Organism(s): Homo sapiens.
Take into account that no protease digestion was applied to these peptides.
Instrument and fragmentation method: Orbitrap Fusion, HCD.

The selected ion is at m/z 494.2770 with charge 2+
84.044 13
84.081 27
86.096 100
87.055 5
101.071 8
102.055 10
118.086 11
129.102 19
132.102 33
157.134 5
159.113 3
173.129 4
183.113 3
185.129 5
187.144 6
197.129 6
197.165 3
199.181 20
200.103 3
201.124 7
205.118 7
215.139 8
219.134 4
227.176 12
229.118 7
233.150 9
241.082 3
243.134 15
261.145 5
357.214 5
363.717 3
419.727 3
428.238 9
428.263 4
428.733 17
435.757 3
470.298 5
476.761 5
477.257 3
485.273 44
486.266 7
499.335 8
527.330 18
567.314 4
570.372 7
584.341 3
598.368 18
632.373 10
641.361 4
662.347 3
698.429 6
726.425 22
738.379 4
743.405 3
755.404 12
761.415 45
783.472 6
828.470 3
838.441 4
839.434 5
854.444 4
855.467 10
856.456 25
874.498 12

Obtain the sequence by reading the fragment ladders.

Since the precursor at m/z 494.2770 has charge 2+, its neutral mass is 986.539 Da.

With a proton (1.007) as the starting point, the b ladder from the N-terminus reads:
b? 357.214: +356.207 = a stretch that the mass alone does not identify
b? 470.298: +113.084 = L/I
b? 584.341: +114.043 = N
b? 641.361: +57.020 = G
b? 755.404: +114.043 = N
b? 856.456: +101.052 = T
What remains between the final b ion and the whole peptide (MH+, less water)? 113.08 = L/I

The steps fix [356.207]LNGNTL, where a mass stands for residues that they leave open. Each L may be isoleucine.

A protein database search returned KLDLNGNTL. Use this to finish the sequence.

KLD accounts for the 356.207 gap (calc. 356.206).
The peptide's calculated mass is 986.540 Da.

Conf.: 0.99
What each peak is: Imm-K-NH3 84.081 | Imm-L/I 86.096 | Imm-N 87.055 | y(1)+ 132.102 | LD-CO internal 201.124 | y(2)-H2O+ 215.139 | LD internal 229.118 | y(2)+ 233.150 | b(3)+ 357.214 | b(8)-H2O++ 419.727 | b(8)++ 428.733 | b(4)+ 470.298 | prec-H2O++ 485.273 | b(5)-NH3+ 567.314 | b(5)+ 584.341 | b(6)+ 641.361 | b(7)-NH3+ 738.379 | b(7)+ 755.404 | b(8)-H2O+ 838.441 | b(8)-NH3+ 839.434 | b(8)+ 856.456
Likely also present: ILEGRTISV (2+), giving y(1)+ 118.086 | y(2)+ 205.118 | b(2)+ 227.176 | y(6)+ 632.373 | y(7)+ 761.415 | b(7)+ 783.472 | y(8)+ 874.498